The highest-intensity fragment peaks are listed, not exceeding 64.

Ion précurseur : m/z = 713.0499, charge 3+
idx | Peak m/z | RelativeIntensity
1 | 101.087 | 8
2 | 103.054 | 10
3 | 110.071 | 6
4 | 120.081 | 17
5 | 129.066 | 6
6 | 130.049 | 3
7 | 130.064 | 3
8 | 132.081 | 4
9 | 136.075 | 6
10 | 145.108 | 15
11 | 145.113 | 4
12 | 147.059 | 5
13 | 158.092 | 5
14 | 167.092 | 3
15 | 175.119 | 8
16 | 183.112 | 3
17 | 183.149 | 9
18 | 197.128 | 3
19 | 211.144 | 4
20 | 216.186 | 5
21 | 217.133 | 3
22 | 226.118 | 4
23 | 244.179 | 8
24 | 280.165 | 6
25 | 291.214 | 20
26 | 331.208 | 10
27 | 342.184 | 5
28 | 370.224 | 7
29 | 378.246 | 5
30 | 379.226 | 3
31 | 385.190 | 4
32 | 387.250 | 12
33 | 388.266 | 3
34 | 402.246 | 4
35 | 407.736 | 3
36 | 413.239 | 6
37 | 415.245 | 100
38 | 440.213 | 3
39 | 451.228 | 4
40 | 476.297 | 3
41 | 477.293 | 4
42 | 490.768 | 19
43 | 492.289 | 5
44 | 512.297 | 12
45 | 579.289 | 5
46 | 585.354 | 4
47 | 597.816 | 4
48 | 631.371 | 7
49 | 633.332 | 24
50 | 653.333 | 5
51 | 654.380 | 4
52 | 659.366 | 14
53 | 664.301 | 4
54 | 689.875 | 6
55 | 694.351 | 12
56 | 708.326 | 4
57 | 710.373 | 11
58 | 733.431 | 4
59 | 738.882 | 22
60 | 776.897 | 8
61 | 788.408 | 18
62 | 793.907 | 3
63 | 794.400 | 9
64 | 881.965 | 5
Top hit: (itraq4)-VMPIC(pam)LPSK(itraq4)DYAEVGR
Estimated confidence: probable
Chemical formula: C89[13C]6H157N23[15N]2O26S2; Calculated mass: 2136.1315 Da; Mass error: -1.7 ppm; Backbone bonds with an ion: 8 of 15; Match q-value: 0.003; From protein: Haptoglobin (HP, P00738); Protein positions: 262-277; Organism: Homo sapiens
Fragment matches:
| m/z | ion |
|---|---|
| 136.075 | imm. Y |
| 145.108 | intact tag |
| 158.092 | y1-NH3 |
| 175.119 | y1 |
| 244.179 | b1 |
| 331.208 | y3 |
| 585.354 | b4 |
| 633.332 | y10++ |
| 689.875 | y11++ |
| 694.351 | y6 |
| 776.897 | y12++ |
| 881.965 | y14++ |

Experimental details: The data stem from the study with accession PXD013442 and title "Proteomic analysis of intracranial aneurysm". Organism(s): Homo sapiens. Recorded for this sample: material: brain vessel tissue; groups in itraq mix: control and three intracranial aneurysm subgroups (pooled). The peptides result from digestion with trypsin. Tandem mass spectra were obtained on LTQ Orbitrap by means of HCD fragmentation.